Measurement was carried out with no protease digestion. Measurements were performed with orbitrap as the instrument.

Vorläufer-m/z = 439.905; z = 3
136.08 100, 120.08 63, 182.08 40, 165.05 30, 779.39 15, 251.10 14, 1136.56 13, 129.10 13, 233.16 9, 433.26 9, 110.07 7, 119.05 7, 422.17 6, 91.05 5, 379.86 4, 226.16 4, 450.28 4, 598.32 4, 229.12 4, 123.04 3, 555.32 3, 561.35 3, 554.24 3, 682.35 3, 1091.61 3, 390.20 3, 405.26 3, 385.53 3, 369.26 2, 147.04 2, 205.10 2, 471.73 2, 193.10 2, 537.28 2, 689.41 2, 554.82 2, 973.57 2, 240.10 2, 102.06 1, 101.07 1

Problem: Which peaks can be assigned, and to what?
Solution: immonium Q 101.07, immonium Y 136.08, y1 182.08, a3 405.26, b3 433.26, b4 561.35, b5 689.41

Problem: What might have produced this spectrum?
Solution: RYIKQLGGGYY
ID confidence: 99%
Likely co-fragmented peptide: FIDYPKKEDY (3+), giving y4 554.24, y5 682.35, y6 779.39, b9 1136.56